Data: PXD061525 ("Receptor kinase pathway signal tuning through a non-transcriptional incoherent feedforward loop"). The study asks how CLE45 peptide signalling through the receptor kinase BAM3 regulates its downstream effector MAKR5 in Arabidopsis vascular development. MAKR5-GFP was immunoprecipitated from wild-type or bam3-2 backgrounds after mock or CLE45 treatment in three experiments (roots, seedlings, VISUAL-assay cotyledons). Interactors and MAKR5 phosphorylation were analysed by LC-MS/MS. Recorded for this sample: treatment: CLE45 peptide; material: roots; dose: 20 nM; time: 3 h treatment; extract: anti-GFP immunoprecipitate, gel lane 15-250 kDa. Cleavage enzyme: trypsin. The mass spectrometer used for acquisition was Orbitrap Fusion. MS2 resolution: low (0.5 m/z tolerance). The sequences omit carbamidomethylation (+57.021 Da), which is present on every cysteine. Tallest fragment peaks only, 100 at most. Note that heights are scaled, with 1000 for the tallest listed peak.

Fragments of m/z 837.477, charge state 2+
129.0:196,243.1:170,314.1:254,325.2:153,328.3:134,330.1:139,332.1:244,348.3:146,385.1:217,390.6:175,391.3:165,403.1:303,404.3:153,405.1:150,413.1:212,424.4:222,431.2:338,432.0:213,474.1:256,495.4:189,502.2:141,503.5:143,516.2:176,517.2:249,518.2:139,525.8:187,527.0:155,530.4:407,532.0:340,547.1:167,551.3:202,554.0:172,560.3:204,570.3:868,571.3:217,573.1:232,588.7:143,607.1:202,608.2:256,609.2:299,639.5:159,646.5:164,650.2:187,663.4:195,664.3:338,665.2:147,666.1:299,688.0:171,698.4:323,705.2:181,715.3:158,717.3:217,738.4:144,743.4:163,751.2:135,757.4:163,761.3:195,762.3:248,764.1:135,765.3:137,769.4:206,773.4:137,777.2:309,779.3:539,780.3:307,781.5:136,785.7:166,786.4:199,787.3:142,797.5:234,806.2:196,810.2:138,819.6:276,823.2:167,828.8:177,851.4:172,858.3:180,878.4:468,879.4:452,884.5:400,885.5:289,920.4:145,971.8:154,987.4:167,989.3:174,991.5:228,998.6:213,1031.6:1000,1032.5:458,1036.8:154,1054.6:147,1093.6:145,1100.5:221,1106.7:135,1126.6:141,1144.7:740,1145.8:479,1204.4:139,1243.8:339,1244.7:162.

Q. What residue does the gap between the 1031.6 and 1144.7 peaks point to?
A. Here the gap is 113.1, a match for leucine or isoleucine (L/I) with its residue mass of 113.1.

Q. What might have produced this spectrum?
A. ESDVVIFSVKPQVVK, probability 0.99

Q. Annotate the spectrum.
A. y5 (570.3), y6 (698.4), y7 (797.5), y8 (884.5), y9 (1031.6), y9^2 (516.2), y10 (1144.7), y11 (1243.8), b3 (332.1), b4 (431.2), b5 (530.4), y1-H2O (129.0), y10-H2O (1126.6), b3-H2O (314.1), b4-H2O (413.1), a4 (403.1), a5 (502.2), y5 iso1 (571.3), y8 iso1 (885.5), y9 iso1 (1032.5), y10 iso1 (1145.8), y11 iso1 (1244.7)

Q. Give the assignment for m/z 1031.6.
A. The peak at m/z 1031.6 is assigned to y9, which represents the last 9 residues (FSVKPQVVK), charge 1+.